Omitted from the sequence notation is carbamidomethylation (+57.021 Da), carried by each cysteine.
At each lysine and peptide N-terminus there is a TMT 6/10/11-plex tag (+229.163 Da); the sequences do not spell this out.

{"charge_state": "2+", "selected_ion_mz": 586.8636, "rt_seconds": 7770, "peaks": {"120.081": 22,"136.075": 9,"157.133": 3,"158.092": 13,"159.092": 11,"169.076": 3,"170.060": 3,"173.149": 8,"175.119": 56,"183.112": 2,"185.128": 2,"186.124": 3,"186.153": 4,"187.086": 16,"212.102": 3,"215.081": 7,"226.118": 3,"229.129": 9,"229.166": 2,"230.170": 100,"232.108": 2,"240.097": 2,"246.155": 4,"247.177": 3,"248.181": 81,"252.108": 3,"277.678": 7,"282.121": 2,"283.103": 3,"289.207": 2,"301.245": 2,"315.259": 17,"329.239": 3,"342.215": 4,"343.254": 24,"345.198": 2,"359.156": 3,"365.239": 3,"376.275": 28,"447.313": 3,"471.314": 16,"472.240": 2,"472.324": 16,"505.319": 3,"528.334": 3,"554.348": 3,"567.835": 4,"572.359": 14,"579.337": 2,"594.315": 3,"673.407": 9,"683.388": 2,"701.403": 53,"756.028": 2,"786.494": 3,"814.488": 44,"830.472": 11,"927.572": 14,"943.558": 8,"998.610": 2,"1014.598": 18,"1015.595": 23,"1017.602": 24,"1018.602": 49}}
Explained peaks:
y1	175.119
y2	246.155
y4	472.324
y7	830.472
b1	343.254
b2	471.314
b3	572.359
b4	701.403
b5	814.488
b6	927.572
b7	998.610
y1-NH3	158.092
y2-NH3	229.129
y3-NH3	342.215
b3-H2O	554.348
b4-H2O	683.388
a1	315.259
a4	673.407
a5	786.494
internal-QTE	359.156
internal-QTEL	472.240
cleaved tag	230.170
Assignment: LQTELLAR
Estimated confidence: very strong
Formula: C49[13C]4H94N13[15N]O15
Calculated monoisotopic mass: 1171.7128 Da
Bonds covered: 7 of 7
Source protein: D-aspartate oxidase (DDO, Q99489)
Protein positions: 286-293
Species: Homo sapiens
Precursor neutral mass: 1171.713 Da

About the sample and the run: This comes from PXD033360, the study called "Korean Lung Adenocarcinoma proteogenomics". The sample was sourced from Homo sapiens. Recorded for this sample: material: lung tissue; clinical group: never-smoker lung adenocarcinoma without EGFR or ALK alteration; extract: tryptic peptides, high-pH reversed-phase fraction, global proteome; fraction: 3. Digestion enzyme: trypsin. Instrument: Q Exactive, HCD.